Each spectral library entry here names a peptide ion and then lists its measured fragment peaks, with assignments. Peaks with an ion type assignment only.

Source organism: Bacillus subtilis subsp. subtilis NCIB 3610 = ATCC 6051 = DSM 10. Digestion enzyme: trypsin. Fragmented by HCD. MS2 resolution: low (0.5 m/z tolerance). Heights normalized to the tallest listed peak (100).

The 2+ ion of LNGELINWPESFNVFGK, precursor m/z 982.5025
204.1|29 [y2]
228.1|35 [b2]
285.2|23 [b3]
351.2|66 [y3]
352.2|20 [y3 isotope]
386.2|16 [a4]
397.1|46 [b4-NH3]
398.1|14 [b4-NH3 isotope]
414.2|78 [b4]
415.3|18 [b4 isotope]
450.1|14 [y4]
499.2|20 [a5]
510.2|42 [b5-NH3]
511.3|18 [b5-NH3 isotope]
512.7|13 [y9^2]
527.2|33 [b5]
547.2|14 [y5-NH3]
564.1|28 [y5]
623.2|16 [b6-NH3]
798.3|20 [y7]
1024.4|100 [y9]
Estimated confidence: confident, 99%

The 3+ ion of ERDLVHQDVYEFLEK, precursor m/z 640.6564
258.1|38 [a2]
276.1|21 [y2]
286.1|26 [b2]
371.2|8 [y3-H2O]
375.8|26 [b6^2]
389.1|10 [y3]
401.2|13 [b3]
440.0|36 [b7^2]
497.5|100 [b8^2]
514.2|16 [b4]
536.2|14 [y4]
547.1|59 [b9^2]
595.3|8 [b5-H2O]
596.3|9 [b5-NH3]
613.2|63 [b5]
654.5|18 [y10^2]
693.1|88 [b11^2]
750.3|26 [b6]
751.3|13 [b6 isotope]
766.2|8 [b12^2]
828.3|12 [y6]
Estimated confidence: confident, 99%